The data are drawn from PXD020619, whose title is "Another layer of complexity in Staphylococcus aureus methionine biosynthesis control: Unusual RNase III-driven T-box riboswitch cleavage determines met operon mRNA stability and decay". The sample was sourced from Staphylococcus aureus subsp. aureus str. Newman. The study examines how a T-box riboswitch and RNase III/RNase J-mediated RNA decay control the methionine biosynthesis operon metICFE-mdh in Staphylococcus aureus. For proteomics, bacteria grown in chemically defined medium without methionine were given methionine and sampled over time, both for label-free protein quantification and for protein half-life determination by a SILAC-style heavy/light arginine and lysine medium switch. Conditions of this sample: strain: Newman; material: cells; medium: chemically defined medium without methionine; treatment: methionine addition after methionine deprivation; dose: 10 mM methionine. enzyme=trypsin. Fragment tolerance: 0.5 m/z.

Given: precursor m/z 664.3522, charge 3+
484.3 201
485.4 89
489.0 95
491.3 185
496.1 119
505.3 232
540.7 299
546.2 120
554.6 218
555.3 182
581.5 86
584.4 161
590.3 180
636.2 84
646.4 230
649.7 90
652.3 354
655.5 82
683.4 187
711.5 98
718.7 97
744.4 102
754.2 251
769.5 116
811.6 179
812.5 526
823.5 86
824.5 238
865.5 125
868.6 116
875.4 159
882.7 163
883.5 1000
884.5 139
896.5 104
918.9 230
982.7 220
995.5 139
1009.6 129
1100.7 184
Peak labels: 883.5 y(8), 812.5 y(7), 824.5 b(7), 505.3 b(9)++, 982.7 y(9), 484.3 y(4), 683.4 y(6), 555.3 y(5), 590.3 b(11)++, 584.4 y(11)++, 884.5 y(8) 13C, 1009.6 b(9), 868.6 b(16)++, 711.5 b(6), 485.4 y(4) 13C, 581.5 b(11)-H2O++
Sequence: MNK(+8)TDLINAVAEQADLTK(+8) (prob. 99%)
Molecular formula: C71[13C]12H143N19[15N]4O30S
Calculated monoisotopic mass: 1990.0376 Da
Precursor error: -1.4 ppm
Share of listed intensity explained: 50%
Bond coverage: 9 of 17
Protein match: DNA-binding protein HU (hup, Q99U17)
Position in protein: 1-18
Taxon: Staphylococcus aureus